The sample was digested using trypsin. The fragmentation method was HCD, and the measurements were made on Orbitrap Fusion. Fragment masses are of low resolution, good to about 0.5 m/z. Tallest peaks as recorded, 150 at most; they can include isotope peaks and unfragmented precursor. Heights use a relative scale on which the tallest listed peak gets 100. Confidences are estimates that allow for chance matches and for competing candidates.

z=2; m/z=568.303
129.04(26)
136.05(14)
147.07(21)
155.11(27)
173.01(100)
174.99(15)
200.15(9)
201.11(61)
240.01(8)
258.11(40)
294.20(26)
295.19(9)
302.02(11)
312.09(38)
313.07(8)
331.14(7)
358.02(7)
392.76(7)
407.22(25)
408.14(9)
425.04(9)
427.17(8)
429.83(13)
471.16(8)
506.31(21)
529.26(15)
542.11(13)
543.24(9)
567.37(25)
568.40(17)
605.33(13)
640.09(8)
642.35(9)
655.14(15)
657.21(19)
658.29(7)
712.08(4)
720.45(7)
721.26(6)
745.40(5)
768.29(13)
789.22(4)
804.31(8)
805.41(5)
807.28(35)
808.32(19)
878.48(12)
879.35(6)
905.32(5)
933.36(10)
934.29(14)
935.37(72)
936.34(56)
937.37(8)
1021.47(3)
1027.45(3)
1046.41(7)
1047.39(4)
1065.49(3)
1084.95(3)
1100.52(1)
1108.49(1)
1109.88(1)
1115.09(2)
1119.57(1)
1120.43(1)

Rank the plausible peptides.
AEGASDVVLFK
Match probability: 99%
Could also be: none found

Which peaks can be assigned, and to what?
y_1-18: 129.04
y_1: 147.07
a_2: 173.01
b_2: 201.11
b_3-18: 240.01
b_3: 258.11
y_2: 294.20
y_3: 407.22
y_3+i: 408.14
y_4: 506.31
y_5: 605.33
y_6: 720.45
y_7: 807.28
y_7+i: 808.32
y_8: 878.48
y_8+i: 879.35
y_9: 935.37
y_10-18: 1046.41
y_10-18+i: 1047.39